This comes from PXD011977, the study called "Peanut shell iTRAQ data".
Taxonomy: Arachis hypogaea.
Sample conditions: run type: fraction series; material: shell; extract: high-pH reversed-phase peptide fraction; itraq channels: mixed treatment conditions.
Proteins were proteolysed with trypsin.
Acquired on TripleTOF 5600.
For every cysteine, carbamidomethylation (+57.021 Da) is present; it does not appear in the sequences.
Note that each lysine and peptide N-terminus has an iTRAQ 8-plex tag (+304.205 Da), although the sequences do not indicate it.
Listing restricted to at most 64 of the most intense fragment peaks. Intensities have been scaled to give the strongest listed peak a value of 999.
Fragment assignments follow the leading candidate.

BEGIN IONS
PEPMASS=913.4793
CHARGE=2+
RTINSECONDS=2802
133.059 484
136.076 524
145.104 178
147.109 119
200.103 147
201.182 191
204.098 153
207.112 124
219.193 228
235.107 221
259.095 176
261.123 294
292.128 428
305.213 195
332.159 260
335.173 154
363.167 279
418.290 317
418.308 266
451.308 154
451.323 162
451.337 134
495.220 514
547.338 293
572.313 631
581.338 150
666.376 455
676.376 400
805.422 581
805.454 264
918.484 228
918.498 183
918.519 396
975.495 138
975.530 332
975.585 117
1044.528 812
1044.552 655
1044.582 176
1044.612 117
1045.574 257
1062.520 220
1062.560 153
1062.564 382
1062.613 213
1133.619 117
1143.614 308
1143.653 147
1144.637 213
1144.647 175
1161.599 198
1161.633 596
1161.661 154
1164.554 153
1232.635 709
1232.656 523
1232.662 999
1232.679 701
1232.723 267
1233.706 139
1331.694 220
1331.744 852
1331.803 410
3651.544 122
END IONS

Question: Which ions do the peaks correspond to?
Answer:
m/z 133.06: y1 +N
m/z 204.10: y2 +A
m/z 261.12: y3 +G
m/z 332.16: y4 +A
m/z 495.22: y5 +Y
m/z 418.29: b1 +I
m/z 547.34: b2 +E
m/z 676.38: b3 +E
m/z 805.42: b4 +E
m/z 918.50: b5 +L
m/z 975.53: b6 +G
m/z 1062.56: b7 +S
m/z 1161.63: b8 +V
m/z 1232.66: b9 +A
m/z 1331.74: b10 +V
m/z 1044.55: b7-18
m/z 1143.61: b8-18
m/z 200.10: AGA internal
m/z 207.11: YA-28 internal
m/z 235.11: YA internal
m/z 259.10: EE internal
m/z 292.13: YAG internal
m/z 363.17: YAGA internal
m/z 136.08: imm. Y
m/z 305.21: whole tag

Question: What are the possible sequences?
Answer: IEEELGSVAVYAGAN
Certainty: almost certain, 99%

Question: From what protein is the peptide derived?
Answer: phosphopyruvate hydratase (Ahy_A06g027922, A0A445CQ67), residues 422 to 436.